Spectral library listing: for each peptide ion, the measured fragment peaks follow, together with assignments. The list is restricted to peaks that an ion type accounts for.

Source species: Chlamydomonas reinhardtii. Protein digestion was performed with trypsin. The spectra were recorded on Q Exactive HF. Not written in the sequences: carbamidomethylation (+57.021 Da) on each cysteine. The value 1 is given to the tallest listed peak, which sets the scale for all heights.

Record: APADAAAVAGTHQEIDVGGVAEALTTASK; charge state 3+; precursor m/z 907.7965
(1318.666 : 0.32) (y14)
(1203.649 : 0.23) (y13)
(1104.590 : 1.00) (y12)
(1077.552 : 0.15) (y22++)
(1047.565 : 0.15) (y11)
(891.476 : 0.33) (y9)
(836.430 : 0.10) (y17-NH3++)
(820.429 : 0.17) (y8)
(691.400 : 0.20) (y7)
(667.335 : 0.12) (b8)
(645.807 : 0.06) (b14++)
(620.360 : 0.13) (y6)
(568.273 : 0.13) (b7)
(507.277 : 0.16) (y5)
(497.234 : 0.11) (b6)
(426.201 : 0.19) (b5)
(406.231 : 0.10) (y4)
(398.204 : 0.10) (a5)
(355.161 : 0.21) (b4)
(284.124 : 0.17) (internal-PAD)
(230.113 : 0.07) (internal-AGT)
(169.097 : 0.09) (b2)
Match confidence: 99%

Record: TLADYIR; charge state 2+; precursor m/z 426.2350
(750.421 : 0.09) (y6)
(637.332 : 1.00) (y5)
(566.295 : 0.16) (y4)
(549.274 : 0.02) (y4-NH3)
(451.267 : 0.32) (y3)
(434.241 : 0.03) (y3-NH3)
(350.135 : 0.06) (internal-ADY)
(288.202 : 0.01) (y2)
(271.177 : 0.03) (y2-NH3)
(215.139 : 0.04) (b2)
(187.144 : 0.28) (a2)
(175.119 : 0.06) (y1)
(136.076 : 0.03) (Imm-Y)
Match confidence: 99%

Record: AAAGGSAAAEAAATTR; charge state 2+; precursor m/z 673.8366
(1204.594 : 0.18) (y14)
(1133.560 : 0.62) (y13)
(1076.539 : 0.48) (y12)
(1019.515 : 0.39) (y11)
(932.483 : 0.66) (y10)
(861.445 : 1.00) (y9)
(843.432 : 0.05) (y9-H2O)
(790.408 : 0.72) (y8)
(719.373 : 0.36) (y7)
(590.330 : 0.19) (y6)
(519.290 : 0.06) (y5)
(486.231 : 0.02) (b7)
(468.220 : 0.02) (b7-H2O)
(448.253 : 0.04) (y4)
(415.199 : 0.02) (b6)
(397.187 : 0.04) (b6-H2O)
(273.121 : 0.02) (internal-AGGS)
(257.127 : 0.02) (internal-AAGG)
(214.119 : 0.01) (b3)
(175.120 : 0.03) (y1)
(143.082 : 0.04) (b2)
Match confidence: 99%

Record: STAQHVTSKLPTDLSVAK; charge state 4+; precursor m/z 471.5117
(1259.716 : 0.05) (y12)
(943.544 : 0.09) (y9)
(830.460 : 1.00) (y8)
(812.450 : 0.11) (y15++)
(733.407 : 0.75) (y7)
(715.396 : 0.05) (y7-H2O)
(707.352 : 0.02) (b7-H2O)
(632.360 : 0.30) (y6)
(624.309 : 0.05) (b6)
(613.321 : 0.05) (internal-PTDLSV)
(606.299 : 0.03) (b6-H2O)
(525.242 : 0.02) (b5)
(517.334 : 0.14) (y5)
(514.250 : 0.07) (internal-PTDLS)
(438.205 : 0.02) (internal-TAQH)
(436.230 : 0.04) (internal-AQHV)
(430.266 : 0.03) (internal-TSKL)
(427.219 : 0.07) (internal-LPTD)
(415.734 : 0.61) (y8++)
(406.727 : 0.03) (y8-H2O++)
(404.250 : 0.09) (y4)
(337.161 : 0.06) (internal-AQH)
(317.218 : 0.03) (y3)
(314.134 : 0.08) (internal-PTD)
(296.124 : 0.02) (internal-PTD-H2O)
(237.135 : 0.02) (internal-HV)
(218.150 : 0.05) (y2)
(199.107 : 0.02) (internal-PT)
(189.087 : 0.02) (b2)
(171.113 : 0.02) (internal-VA)
(161.092 : 0.03) (a2)
(147.113 : 0.03) (y1)
(129.102 : 0.05) (y1-H2O)
Match confidence: 99%

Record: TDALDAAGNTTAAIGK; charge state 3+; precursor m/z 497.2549
(814.435 : 1.00) (y9-H2O)
(661.384 : 0.42) (y7)
(587.264 : 0.34) (b6)
(569.259 : 0.64) (b6-H2O)
(560.341 : 0.45) (y6)
(516.235 : 0.16) (b5)
(459.295 : 0.71) (y5)
(388.257 : 0.32) (y4)
(317.221 : 0.40) (y3)
(288.119 : 0.49) (b3)
(217.083 : 0.57) (b2)
(204.135 : 0.55) (y2)
(189.089 : 0.18) (a2)
(147.113 : 0.20) (y1)
(130.087 : 0.16) (y1-NH3)
(129.103 : 0.30) (y1-H2O)
Match confidence: 99%

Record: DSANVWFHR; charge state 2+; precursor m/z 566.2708
(929.476 : 0.25) (y7)
(912.448 : 0.09) (y7-NH3)
(858.437 : 0.50) (y6)
(841.411 : 0.12) (y6-NH3)
(744.395 : 0.42) (y5)
(727.369 : 0.03) (y5-NH3)
(673.294 : 0.02) (b6)
(645.326 : 1.00) (y4)
(628.298 : 0.11) (y4-NH3)
(557.760 : 0.03) (prec-NH3++)
(547.269 : 0.01) (internal-NVWF)
(500.243 : 0.02) (y8-NH3++)
(487.216 : 0.05) (b5)
(471.215 : 0.04) (internal-WFH)
(459.247 : 0.30) (y3)
(456.728 : 0.01) (y7-NH3++)
(442.219 : 0.06) (y3-NH3)
(400.199 : 0.01) (internal-NVW)
(388.147 : 0.08) (b4)
(371.116 : 0.01) (b4-NH3)
(370.134 : 0.03) (b4-H2O)
(360.153 : 0.01) (a4)
(314.654 : 0.01) (y4-NH3++)
(312.178 : 0.09) (y2)
(295.152 : 0.06) (y2-NH3)
(274.103 : 0.03) (b3)
(256.093 : 0.10) (b3-H2O)
(214.119 : 0.01) (internal-NV)
(203.067 : 0.06) (b2)
(186.124 : 0.02) (internal-NV-CO)
(186.088 : 0.03) (internal-AN)
(185.056 : 0.07) (b2-H2O)
(175.119 : 0.09) (y1)
(175.072 : 0.05) (a2)
(159.092 : 0.01) (Imm-W)
Match confidence: 99%